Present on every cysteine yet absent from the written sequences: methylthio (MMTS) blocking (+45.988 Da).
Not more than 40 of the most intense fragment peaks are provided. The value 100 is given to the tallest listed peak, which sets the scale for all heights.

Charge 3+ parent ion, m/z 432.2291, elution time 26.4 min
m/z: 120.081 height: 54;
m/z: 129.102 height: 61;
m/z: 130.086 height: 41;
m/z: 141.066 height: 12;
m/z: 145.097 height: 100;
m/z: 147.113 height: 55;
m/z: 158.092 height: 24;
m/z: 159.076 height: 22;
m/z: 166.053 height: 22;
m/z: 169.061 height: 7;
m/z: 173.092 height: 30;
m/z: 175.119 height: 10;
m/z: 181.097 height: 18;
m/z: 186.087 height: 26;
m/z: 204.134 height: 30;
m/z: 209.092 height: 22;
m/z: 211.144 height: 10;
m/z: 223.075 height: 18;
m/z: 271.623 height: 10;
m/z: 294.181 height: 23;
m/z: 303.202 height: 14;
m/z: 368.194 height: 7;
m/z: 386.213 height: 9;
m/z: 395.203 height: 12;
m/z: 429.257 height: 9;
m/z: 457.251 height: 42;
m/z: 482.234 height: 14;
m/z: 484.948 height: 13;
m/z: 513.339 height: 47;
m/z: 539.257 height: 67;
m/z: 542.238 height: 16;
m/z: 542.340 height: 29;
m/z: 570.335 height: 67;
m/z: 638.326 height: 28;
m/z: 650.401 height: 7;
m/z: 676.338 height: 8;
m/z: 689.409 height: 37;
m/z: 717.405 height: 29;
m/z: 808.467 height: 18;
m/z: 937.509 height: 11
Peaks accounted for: 129.102 = y1-H2O, 130.086 = y1-NH3, 145.097 = a2, 147.113 = y1, 173.092 = b2, 204.134 = y2, 303.202 = y3, 513.339 = y5, 650.401 = y6, 808.467 = y8, 937.509 = y9
Possible sequences:
1) TANAESAHPLVGK | 0.99
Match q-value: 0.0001 | Source protein: Uncharacterized protein (AXG93_412s1300, A0A176VPL9) | Organism: Marchantia polymorpha | Observed mass: 1293.665 Da

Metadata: The sample was obtained from Marchantia polymorpha. Proteins were subjected to digestion with trypsin. MS2 spectra: HCD, acquired on Orbitrap Exploris 480.